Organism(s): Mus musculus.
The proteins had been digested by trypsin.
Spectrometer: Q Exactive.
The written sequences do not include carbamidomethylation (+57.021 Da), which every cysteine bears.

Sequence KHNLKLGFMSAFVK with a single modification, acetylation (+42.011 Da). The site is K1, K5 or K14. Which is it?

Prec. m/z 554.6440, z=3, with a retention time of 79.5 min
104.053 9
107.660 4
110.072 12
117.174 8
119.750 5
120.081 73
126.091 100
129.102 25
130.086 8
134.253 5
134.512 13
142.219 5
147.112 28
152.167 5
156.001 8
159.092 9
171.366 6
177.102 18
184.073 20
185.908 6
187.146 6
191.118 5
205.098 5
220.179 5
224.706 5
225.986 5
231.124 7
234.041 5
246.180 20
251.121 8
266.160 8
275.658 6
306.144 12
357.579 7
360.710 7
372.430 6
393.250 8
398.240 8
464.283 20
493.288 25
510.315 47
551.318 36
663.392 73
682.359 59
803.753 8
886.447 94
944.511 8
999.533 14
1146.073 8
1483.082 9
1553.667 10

Ion(s) b2 at 266.160 and b4 at 493.288: match for K5, no match for K1. Take b5 at 663.392, y6 at 682.359 and y8 at 886.447: this evidence fits K5 and not K14. The modification resides on K5; written in full, KHNLK[Acetyl]LGFMSAFVK.

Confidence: near certain, 99%
Ion assignments: 104.053: imm. M, 110.072: imm. H, 120.081: imm. F, 126.091: imm. K(ac)-NH3, 129.102: y1-H2O, 130.086: y1-NH3, 147.112: y1, 177.102: int(GF-CO), 205.098: int(GF), 246.180: y2, 266.160: b2, 306.144: int(SAF), 393.250: y3, 398.240: int(NLK[Acetyl]), 464.283: y4, 493.288: b4, 551.318: y5, 663.392: b5, 682.359: y6, 886.447: y8, 999.533: y9